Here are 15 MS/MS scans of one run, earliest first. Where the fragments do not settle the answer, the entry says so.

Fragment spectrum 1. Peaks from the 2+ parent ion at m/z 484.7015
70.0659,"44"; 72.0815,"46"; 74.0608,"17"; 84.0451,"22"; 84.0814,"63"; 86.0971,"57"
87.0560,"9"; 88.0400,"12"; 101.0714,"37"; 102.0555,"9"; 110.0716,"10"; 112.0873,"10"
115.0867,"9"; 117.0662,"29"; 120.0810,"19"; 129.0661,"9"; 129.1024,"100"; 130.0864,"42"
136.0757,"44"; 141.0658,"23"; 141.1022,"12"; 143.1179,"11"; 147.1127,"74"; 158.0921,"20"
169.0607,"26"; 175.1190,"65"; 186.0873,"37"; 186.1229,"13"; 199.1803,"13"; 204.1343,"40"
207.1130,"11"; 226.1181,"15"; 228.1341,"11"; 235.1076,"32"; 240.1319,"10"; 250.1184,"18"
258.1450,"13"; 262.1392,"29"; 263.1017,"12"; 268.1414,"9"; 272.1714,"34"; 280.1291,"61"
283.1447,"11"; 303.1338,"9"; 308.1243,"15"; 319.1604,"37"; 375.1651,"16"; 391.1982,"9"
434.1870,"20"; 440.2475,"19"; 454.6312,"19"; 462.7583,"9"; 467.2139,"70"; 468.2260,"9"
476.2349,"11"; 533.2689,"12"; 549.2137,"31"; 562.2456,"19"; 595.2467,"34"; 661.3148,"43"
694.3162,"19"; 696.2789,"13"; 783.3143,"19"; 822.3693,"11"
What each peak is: 129.1024 = y1-H2O+, 147.1127 = y1+, 84.0814 = imm K-NH3, 130.0864 = y1-NH3+, 319.1604 = y2+, 186.0873 = b2+, 549.2137 = y4+, 169.0607 = b2-NH3+, 158.0921 = a2+, 434.1870 = y3+, 783.3143 = y6+, 120.0810 = imm F, 696.2789 = y5+, 88.0400 = imm D, 87.0560 = imm N
Hits:
#1 ANSFDDD(+57.02)K | tentative
#2 ANSFDD(+57.02)DK | doubtful

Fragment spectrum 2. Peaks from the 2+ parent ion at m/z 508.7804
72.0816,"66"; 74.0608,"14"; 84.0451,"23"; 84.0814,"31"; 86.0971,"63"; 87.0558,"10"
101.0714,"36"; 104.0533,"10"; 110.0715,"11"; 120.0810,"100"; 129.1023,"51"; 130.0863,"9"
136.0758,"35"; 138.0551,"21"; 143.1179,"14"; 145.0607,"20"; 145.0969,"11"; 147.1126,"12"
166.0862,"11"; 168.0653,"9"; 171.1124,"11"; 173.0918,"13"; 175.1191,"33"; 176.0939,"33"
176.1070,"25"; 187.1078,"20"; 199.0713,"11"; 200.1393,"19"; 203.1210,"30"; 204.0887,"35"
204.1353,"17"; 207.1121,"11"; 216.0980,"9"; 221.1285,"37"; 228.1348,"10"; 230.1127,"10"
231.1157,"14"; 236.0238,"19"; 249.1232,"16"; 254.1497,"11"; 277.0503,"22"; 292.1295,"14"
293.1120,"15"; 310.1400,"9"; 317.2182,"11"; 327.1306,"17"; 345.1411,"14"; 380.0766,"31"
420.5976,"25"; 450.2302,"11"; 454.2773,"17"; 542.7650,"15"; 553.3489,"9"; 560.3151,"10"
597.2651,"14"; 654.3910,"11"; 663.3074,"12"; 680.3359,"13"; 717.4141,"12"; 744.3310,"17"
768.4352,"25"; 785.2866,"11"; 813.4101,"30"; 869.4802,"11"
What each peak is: nothing assigned
Hits: no confident match

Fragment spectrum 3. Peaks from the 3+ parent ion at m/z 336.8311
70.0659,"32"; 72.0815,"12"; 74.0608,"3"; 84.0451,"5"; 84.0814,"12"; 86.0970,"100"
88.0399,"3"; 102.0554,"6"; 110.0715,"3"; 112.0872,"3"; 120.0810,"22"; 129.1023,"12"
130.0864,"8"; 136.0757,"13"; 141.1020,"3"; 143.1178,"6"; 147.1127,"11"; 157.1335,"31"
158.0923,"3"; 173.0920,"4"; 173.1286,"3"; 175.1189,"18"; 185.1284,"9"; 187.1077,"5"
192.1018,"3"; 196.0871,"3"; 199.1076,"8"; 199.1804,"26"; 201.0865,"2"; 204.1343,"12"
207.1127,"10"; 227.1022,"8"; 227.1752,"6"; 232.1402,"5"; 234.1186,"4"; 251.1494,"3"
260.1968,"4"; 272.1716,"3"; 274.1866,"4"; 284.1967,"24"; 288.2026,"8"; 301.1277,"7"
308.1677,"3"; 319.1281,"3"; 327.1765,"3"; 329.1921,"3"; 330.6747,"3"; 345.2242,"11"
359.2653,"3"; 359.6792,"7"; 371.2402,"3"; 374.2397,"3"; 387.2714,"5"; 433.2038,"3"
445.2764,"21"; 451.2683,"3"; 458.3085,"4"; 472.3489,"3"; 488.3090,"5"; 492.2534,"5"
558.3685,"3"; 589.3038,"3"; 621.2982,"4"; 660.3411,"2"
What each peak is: nothing assigned
Hits: unknown

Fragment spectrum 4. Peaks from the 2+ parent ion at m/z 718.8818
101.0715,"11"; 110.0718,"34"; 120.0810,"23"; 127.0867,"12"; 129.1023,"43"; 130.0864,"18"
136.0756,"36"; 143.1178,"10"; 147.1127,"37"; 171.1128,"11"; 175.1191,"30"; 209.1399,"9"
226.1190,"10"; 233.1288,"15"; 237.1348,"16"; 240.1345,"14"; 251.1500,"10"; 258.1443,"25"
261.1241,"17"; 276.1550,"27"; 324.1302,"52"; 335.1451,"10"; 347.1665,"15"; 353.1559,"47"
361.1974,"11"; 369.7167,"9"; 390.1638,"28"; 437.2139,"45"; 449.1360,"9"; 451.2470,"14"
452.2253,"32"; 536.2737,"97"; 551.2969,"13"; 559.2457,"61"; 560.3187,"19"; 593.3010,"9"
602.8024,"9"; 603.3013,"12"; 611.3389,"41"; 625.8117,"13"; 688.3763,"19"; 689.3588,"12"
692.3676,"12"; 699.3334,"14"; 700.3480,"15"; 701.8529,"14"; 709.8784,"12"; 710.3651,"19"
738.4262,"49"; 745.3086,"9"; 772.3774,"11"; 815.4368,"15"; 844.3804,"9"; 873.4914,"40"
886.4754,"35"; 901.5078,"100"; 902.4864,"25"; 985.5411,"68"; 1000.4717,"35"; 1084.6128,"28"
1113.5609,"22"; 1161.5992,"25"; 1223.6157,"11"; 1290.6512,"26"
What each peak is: 985.5411 = y10+, 353.1559 = b3+, 611.3389 = y12++, 886.4754 = y9+, 110.0718 = imm H, 452.2253 = b4+, 175.1191 = y1+, 1084.6128 = y11+, 710.3651 = precursor-NH3++, 815.4368 = y8+, 551.2969 = b5+, 709.8784 = precursor-H2O++, 101.0715 = imm Q, 335.1451 = b3-H2O+
Hits:
#1 SQHVVANAAALAER | fairly confident

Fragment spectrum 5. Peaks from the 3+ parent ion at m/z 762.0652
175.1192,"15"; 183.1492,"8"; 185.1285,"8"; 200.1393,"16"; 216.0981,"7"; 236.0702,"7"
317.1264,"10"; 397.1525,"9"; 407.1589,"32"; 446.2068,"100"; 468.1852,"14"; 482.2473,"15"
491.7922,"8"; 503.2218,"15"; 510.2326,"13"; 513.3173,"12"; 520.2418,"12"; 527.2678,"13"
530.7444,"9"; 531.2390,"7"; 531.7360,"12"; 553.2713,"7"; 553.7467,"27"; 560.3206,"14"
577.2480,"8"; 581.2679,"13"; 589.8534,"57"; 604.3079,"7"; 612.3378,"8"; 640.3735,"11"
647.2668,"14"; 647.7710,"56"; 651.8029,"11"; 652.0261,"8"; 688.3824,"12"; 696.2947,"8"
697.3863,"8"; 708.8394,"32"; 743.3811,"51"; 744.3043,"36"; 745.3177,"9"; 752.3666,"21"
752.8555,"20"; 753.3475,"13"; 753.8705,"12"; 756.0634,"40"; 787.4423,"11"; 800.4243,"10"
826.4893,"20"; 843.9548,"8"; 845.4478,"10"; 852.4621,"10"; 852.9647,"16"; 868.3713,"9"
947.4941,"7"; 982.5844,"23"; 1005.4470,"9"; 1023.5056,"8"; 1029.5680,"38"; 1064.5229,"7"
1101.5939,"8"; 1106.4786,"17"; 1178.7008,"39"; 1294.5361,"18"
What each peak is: 589.8534 = y11++, 756.0634 = precursor-H2O+++, 1178.7008 = y11+, 553.7467 = b11++, 982.5844 = y9+, 826.4893 = y7+, 1106.4786 = b11+, 852.9647 = y16++ 13C, 503.2218 = b10++, 175.1192 = y1+, 468.1852 = b5+, 581.2679 = b6+, 513.3173 = y4+, 640.3735 = y12++, 651.8029 = b13++, 852.4621 = y16++, 1005.4470 = b10+, 868.3713 = b9+, 491.7922 = y9++, 696.2947 = b7+, 843.9548 = y16-NH3++, 216.0981 = b3+, 553.2713 = a6+
Hits:
#1 GSADHIDATHTPVGVGQKPQLR | confident

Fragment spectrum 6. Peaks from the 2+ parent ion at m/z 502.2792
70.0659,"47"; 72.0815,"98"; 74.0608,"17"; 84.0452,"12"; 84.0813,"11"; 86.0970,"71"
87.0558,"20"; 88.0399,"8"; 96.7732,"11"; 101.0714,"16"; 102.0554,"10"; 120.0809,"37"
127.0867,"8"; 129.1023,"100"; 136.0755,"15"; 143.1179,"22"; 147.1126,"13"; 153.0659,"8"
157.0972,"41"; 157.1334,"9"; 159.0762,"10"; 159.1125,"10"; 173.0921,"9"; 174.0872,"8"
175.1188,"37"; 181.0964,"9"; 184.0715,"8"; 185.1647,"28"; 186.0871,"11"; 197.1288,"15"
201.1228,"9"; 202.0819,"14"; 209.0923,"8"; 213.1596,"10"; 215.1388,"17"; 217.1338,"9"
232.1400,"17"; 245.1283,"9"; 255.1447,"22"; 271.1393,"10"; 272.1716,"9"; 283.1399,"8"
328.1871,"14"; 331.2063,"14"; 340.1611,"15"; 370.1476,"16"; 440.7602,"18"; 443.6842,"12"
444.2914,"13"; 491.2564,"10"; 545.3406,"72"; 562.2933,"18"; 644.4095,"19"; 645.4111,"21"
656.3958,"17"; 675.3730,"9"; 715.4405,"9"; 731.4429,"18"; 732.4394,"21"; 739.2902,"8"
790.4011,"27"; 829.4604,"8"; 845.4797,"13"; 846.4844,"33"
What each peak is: 72.0815 = imm V, 86.0970 = imm L/I, 175.1188 = y1+, 185.1647 = a2+, 790.4011 = y8+, 562.2933 = y6+, 74.0608 = imm T, 232.1400 = y2+, 328.1871 = b3+, 491.2564 = y5+, 213.1596 = b2+, 675.3730 = y7+, 88.0399 = imm D
Hits:
#1 VLDIATGTGR via the M+1 peak | tentative

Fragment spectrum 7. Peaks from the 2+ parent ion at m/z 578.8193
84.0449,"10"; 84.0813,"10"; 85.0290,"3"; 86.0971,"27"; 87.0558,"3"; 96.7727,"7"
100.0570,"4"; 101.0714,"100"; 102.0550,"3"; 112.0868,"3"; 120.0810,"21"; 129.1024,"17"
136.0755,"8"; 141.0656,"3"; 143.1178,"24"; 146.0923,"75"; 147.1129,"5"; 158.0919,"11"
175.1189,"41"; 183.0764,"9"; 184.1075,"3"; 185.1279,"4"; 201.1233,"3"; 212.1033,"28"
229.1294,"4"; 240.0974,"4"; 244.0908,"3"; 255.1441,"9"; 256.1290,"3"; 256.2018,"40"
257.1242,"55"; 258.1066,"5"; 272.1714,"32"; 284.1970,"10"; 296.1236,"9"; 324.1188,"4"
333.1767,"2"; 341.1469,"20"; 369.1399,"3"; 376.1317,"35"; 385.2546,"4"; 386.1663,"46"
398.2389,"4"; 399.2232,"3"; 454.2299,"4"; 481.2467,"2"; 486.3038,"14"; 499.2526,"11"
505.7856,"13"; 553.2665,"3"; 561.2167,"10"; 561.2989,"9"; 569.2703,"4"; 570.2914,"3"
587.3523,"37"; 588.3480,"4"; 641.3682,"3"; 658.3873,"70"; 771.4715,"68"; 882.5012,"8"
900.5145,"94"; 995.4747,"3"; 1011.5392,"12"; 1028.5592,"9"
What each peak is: 101.0714 = a1+, 900.5145 = y8+, 658.3873 = y6+, 771.4715 = y7+, 257.1242 = b2+, 386.1663 = b3+, 175.1189 = y1+, 587.3523 = y5+, 272.1714 = y2+, 86.0971 = imm L/I, 486.3038 = y4+, 505.7856 = y9-H2O++, 1011.5392 = y9-NH3+, 499.2526 = b4+, 158.0919 = y1-NH3+, 84.0449 = imm E-H2O, 255.1441 = y2-NH3+, 882.5012 = y8-H2O+, 258.1066 = internal QE, 229.1294 = a2+, 385.2546 = y3+, 185.1279 = internal LA, 240.0974 = b2-NH3+, 553.2665 = b5-NH3+, 102.0550 = imm E, 369.1399 = b3-NH3+, 570.2914 = b5+, 112.0868 = imm R-NH3
Hits:
#1 (+57.02)-AQELATTLPR | leaning

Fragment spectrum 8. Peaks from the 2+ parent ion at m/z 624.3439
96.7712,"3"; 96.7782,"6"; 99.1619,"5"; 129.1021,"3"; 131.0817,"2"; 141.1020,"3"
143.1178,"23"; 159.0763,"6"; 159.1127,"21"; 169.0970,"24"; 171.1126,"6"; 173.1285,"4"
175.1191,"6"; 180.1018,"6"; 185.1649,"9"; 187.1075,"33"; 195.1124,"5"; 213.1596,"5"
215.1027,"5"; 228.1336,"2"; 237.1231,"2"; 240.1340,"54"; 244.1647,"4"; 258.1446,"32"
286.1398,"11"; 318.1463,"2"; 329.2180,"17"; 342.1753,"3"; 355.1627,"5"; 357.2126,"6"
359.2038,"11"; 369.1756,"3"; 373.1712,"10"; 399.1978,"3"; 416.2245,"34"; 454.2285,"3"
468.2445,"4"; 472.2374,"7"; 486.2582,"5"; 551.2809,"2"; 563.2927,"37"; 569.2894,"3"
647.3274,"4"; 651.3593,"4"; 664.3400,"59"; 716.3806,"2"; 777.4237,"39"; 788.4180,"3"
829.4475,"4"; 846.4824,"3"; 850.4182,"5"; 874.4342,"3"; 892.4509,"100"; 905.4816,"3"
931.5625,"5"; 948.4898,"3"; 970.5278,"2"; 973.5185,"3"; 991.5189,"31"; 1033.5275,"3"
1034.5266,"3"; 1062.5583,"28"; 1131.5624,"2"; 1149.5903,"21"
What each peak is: nothing assigned
Hits: no peptide assigned

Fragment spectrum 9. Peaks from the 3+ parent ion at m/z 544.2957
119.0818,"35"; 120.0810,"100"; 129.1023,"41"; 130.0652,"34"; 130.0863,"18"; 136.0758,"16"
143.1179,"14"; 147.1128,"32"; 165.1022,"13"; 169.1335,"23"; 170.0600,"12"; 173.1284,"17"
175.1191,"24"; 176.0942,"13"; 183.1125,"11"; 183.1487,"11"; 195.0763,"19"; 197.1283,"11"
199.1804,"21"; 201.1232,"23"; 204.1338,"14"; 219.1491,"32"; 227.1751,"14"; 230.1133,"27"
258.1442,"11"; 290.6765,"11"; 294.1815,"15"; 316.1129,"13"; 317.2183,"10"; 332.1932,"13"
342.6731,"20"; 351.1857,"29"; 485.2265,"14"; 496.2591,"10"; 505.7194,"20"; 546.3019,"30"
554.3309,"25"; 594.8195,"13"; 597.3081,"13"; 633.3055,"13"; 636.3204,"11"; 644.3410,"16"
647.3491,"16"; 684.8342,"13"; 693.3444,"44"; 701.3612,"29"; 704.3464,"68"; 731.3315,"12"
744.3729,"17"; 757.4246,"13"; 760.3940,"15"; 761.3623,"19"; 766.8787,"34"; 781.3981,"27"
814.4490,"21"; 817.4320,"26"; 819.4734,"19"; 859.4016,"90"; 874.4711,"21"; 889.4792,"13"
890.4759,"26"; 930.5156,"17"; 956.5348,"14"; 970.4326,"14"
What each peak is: 704.3464 = y6+, 129.1023 = y1-H2O+, 147.1128 = y1+, 701.3612 = b6+, 351.1857 = b6++, 817.4320 = y7+, 554.3309 = b5+, 814.4490 = b7+, 342.6731 = b6-NH3++, 130.0863 = y1-NH3+, 930.5156 = y8+, 644.3410 = y11++, 633.3055 = y5+, 316.1129 = internal AED, 258.1442 = y2-H2O+
Hits:
#1 (+57.02)-TGKPLM(+15.99)IIAEDIEK | tentative
#2 TGK(+57.02)PLM(+15.99)IIAEDIEK | doubtful

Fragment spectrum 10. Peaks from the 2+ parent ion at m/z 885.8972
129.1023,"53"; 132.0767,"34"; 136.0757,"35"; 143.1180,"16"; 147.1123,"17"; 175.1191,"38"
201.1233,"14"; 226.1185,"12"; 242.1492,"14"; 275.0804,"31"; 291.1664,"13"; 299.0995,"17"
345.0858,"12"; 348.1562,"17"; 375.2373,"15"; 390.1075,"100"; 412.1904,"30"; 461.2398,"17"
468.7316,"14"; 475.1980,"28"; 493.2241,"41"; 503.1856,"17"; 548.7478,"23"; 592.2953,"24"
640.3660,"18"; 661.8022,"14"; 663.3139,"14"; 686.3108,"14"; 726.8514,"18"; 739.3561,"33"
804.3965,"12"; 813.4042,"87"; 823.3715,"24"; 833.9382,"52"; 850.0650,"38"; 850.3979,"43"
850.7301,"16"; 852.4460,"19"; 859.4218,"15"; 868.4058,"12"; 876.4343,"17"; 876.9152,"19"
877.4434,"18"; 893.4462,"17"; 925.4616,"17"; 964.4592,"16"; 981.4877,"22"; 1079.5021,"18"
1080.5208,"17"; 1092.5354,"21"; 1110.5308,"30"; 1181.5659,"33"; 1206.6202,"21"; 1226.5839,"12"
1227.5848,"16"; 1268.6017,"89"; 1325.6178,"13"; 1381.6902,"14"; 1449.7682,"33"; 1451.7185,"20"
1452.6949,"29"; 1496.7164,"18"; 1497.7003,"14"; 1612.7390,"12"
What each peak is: 390.1075 = b3+, 1268.6017 = y12+, 129.1023 = y1-H2O+, 493.2241 = y5+, 739.3561 = y7+, 1181.5659 = y11+, 275.0804 = b2+, 1110.5308 = y10+, 475.1980 = a4+, 592.2953 = y6+, 981.4877 = y9+, 852.4460 = y8+, 1496.7164 = y14+, 503.1856 = b4+, 147.1123 = y1+, 964.4592 = y9-NH3+, 1381.6902 = y13+, 291.1664 = y3+
Hits:
#1 (+57.02)-GC(+57.02)DISAEEIFVSDGSK | fairly confident

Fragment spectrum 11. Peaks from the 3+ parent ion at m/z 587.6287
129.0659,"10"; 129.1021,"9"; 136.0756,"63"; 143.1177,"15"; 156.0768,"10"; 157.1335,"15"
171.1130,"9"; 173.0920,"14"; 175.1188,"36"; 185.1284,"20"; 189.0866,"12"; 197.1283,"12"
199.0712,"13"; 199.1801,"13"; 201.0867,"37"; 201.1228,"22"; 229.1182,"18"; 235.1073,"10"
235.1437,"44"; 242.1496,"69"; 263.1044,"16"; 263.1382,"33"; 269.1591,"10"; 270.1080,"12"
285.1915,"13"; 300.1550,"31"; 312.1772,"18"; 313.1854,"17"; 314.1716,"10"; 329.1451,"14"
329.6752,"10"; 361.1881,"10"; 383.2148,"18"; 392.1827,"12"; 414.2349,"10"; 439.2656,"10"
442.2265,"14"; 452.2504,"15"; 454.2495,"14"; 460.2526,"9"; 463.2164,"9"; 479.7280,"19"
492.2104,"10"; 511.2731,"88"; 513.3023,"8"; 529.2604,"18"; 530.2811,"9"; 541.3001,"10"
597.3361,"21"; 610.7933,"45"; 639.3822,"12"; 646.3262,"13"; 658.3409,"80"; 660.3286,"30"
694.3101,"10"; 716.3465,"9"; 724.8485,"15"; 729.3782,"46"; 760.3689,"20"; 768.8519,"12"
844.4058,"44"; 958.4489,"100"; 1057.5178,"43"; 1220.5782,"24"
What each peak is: 958.4489 = y9+, 511.2731 = y5+, 658.3409 = y6+, 242.1496 = b3+, 136.0756 = imm Y, 729.3782 = y7+, 610.7933 = y11++, 235.1437 = internal VY-CO, 844.4058 = y8+, 1057.5178 = y10+, 201.0867 = internal AE, 175.1188 = y1+, 263.1382 = internal VY, 300.1550 = internal AEV, 660.3286 = y12++, 1220.5782 = y11+, 201.1228 = internal EV-CO, 760.3689 = y14++, 185.1284 = internal LA, 479.7280 = y9++, 529.2604 = y10++, 229.1182 = internal EV, 312.1772 = y2+, 383.2148 = y3+, 313.1854 = b4+, 724.8485 = y13++, 143.1177 = internal GL-CO, 157.1335 = internal LA-CO, 329.1451 = internal VND, 173.0920 = internal AE-CO, 442.2265 = b5+, 454.2495 = y4+, 285.1915 = a4+, 392.1827 = internal EVY, 414.2349 = a5+, 329.6752 = y6++, 129.0659 = b2+, 314.1716 = internal LAE, 541.3001 = b6+, 492.2104 = internal YVND, 171.1130 = internal GL, 463.2164 = internal AEVY, 513.3023 = a6+
Hits:
#1 AGLAEVYVNDAFGAAHR | confident

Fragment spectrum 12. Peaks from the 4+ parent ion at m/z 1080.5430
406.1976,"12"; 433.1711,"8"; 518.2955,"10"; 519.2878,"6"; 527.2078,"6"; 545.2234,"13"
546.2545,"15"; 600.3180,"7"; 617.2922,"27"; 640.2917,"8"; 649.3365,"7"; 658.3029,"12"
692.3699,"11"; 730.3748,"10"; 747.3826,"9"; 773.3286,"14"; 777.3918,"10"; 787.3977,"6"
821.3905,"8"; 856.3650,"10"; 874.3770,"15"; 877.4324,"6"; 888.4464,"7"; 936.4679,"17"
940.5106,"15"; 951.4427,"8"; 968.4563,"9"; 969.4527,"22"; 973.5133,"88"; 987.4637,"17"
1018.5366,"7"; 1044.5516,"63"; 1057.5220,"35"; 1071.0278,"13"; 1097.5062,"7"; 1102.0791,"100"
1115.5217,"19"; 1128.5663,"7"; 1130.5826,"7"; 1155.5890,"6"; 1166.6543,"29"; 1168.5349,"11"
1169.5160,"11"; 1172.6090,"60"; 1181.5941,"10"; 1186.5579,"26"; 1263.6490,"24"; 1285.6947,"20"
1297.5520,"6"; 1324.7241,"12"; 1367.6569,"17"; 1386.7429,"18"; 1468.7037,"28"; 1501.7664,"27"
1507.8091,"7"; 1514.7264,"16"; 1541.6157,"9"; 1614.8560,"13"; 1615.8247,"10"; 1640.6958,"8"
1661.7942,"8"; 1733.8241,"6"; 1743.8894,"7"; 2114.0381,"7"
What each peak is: 1186.5579 = b12+, 969.4527 = b10-H2O+, 1115.5217 = b11+, 987.4637 = b10+, 874.3770 = b9+, 773.3286 = b8+, 1071.0278 = b20++, 545.2234 = b6+, 406.1976 = internal LEY, 658.3029 = b7+, 1168.5349 = b12-H2O+, 856.3650 = b9-H2O+, 640.2917 = b7-H2O+, 1097.5062 = b11-H2O+, 527.2078 = b6-H2O+
Hits:
#1 SAGAEELDTLQAPVQMTLERALEYIGPDEM(+15.99)LEVTPESIR via the M+1 peak | tentative

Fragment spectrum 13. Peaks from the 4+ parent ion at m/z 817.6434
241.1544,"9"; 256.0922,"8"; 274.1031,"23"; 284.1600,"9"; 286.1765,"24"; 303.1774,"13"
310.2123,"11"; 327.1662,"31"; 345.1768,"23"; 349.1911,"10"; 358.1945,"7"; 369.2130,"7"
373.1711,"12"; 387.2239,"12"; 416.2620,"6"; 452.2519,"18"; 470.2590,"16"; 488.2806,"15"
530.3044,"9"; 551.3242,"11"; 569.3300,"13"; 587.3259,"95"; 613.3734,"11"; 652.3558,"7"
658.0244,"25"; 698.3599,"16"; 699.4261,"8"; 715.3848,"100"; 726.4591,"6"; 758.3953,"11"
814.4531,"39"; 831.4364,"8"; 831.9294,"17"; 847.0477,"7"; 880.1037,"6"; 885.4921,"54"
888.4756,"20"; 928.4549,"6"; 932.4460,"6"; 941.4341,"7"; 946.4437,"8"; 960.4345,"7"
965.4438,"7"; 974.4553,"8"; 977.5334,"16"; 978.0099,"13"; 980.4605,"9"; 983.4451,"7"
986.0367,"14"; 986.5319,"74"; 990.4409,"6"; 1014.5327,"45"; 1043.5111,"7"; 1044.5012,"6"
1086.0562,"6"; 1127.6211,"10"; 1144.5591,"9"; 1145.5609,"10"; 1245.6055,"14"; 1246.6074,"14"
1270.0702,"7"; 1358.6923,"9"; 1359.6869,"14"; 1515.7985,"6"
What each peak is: 715.3848 = y6+, 587.3259 = y5+, 885.4921 = y8+, 1014.5327 = y9+, 814.4531 = y7+, 286.1765 = b3+, 470.2590 = b5-H2O+, 698.3599 = y6-NH3+, 569.3300 = b6-H2O+, 303.1774 = y2+, 387.2239 = b4+, 1127.6211 = y10+, 530.3044 = y4+, 358.1945 = y6++, 369.2130 = b4-H2O+, 416.2620 = y3+, 1086.0562 = y20++
Hits:
#1 SVVTTVVTAADAAGRFPSQNDLEAVQGNIQR + an iron(III) ion in place of three protons (+52.911 Da) (site open) | tentative

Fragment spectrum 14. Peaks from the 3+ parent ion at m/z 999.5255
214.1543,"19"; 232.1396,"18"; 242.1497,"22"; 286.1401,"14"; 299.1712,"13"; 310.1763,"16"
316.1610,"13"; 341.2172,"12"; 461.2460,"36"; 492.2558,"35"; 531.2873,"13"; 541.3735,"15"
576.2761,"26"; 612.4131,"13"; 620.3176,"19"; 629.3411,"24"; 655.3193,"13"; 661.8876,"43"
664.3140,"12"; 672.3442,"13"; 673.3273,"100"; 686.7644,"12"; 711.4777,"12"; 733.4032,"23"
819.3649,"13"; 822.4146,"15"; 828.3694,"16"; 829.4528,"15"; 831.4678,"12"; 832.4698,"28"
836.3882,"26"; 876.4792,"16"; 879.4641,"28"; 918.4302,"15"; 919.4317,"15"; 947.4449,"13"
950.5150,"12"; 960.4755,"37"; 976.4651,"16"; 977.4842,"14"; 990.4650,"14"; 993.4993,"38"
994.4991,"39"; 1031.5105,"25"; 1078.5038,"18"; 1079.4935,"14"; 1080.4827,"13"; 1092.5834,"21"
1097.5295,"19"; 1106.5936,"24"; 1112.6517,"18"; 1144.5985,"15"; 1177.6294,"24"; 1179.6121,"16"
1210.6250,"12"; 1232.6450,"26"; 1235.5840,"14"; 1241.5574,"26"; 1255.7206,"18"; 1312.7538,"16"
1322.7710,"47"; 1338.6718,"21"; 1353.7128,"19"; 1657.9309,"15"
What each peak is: 492.2558 = y4+, 832.4698 = y7+, 733.4032 = y6+, 1338.6718 = b14+, 620.3176 = y5+, 1097.5295 = b12+, 1255.7206 = y11+, 1312.7538 = y12+, 829.4528 = y15++, 1657.9309 = y15+, 341.2172 = internal VLQ, 1210.6250 = b13+
Hits:
#1 ALEGAAQQN(+0.98)GGVLQPFTGPVNLVIQPGYR via the M+1 peak | leaning
#2 ALEGAAQ(+0.98)QNGGVLQPFTGPVNLVIQPGYR via the M+1 peak | doubtful

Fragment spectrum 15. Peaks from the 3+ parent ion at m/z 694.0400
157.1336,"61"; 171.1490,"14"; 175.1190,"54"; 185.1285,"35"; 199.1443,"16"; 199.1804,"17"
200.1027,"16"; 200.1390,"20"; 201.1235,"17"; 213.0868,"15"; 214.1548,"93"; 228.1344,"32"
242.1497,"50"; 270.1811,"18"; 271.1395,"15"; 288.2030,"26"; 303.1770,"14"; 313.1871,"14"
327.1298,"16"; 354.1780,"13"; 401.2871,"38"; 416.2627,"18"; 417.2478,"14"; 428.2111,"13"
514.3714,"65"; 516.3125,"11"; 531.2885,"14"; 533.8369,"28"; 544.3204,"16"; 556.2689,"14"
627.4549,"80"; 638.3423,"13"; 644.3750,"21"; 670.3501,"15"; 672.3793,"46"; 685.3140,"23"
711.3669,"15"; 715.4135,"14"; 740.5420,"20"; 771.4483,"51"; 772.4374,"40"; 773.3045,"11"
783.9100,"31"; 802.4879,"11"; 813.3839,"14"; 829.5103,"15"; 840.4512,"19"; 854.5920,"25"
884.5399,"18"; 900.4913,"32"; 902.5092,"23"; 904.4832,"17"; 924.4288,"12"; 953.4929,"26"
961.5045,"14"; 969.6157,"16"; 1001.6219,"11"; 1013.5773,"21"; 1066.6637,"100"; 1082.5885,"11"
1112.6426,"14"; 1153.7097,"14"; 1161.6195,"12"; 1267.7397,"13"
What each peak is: 1066.6637 = y9+, 214.1548 = a2+, 627.4549 = y5+, 514.3714 = y4+, 157.1336 = internal LA-CO, 175.1190 = y1+, 242.1497 = b2+, 401.2871 = y3+, 185.1285 = internal LA, 228.1344 = internal NL, 533.8369 = y9++, 288.2030 = y2+, 854.5920 = y7+, 685.3140 = b6+, 740.5420 = y6+, 200.1390 = internal NL-CO, 969.6157 = y8+, 327.1298 = internal PDN, 213.0868 = internal PD, 556.2689 = b5+, 313.1871 = b3+, 813.3839 = b7+, 1153.7097 = y10+, 1267.7397 = y11+, 428.2111 = b4+
Hits:
#1 (+57.02)-ALADQEQNSPDNLLLLLR | leaning

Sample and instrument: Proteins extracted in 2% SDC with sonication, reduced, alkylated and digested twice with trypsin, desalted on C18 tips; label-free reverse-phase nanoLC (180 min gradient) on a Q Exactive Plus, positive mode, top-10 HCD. Recorded for this sample: organism: Synechococcus; treatment: cyanophage infection. Protein digestion was performed with trypsin. Which fragmentation method? HCD.